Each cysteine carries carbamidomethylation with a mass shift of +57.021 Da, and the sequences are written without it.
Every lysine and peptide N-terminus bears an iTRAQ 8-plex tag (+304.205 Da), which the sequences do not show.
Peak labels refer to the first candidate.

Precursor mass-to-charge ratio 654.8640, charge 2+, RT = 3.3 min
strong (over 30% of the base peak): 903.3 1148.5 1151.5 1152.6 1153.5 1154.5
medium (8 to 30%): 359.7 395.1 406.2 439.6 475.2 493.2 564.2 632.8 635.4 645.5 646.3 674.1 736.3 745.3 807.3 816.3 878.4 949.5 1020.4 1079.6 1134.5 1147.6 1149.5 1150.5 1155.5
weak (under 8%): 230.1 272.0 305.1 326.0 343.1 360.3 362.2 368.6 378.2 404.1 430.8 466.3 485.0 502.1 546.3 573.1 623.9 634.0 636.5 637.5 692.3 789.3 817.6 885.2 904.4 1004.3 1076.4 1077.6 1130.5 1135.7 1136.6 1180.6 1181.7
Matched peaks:
y5 502.1
y6 +A 573.1
y7 +T 674.1
y8 +A 745.3
y9 +A 816.3
y10 +S 903.3
b1 +T 406.2
b2 +S 493.2
b3 +A 564.2
b4 +A 635.4
b5 +T 736.3
b6 +A 807.3
b7 +A 878.4
b8 +A 949.5
b9 +A 1020.4
b10 +N 1134.5
y2-NH3 272.0
y3-NH3 343.1
b2-H2O 475.2
b3-H2O 546.3
b6-H2O 789.3
a1 378.2
b4 isotope 636.5
y10 isotope 904.4
Best match: TSAATAAAANR, probability 0.99
PTMs: only the fixed ones
Formula: C46[13C]7H93N18[15N]O19
Error: +2.6 ppm
Matched intensity: 29%
Backbone bonds with an ion: 10 of 10
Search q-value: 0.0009
Source protein: Probable oxidoreductase AIM17 (AIM17, P23180)
Position in protein: 24-34
Measured neutral mass: 1307.713 Da
Order not fixed by the main ion series: none

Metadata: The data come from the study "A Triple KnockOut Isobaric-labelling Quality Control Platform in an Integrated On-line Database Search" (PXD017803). Material from Saccharomyces cerevisiae was analysed. The study presents a quality control platform for isobaric-tag (TMTpro) quantification built on a Triple Knock-Out yeast digest standard, in which knockout channels reveal ratio compression from ion interference. Labelled standard digests are acquired with different acquisition methods to compare interference and instrument performance. Enzyme used for proteolysis: trypsin. Fragmentation mode: CID. Low-resolution MS/MS; allow 0.5 m/z on fragment masses.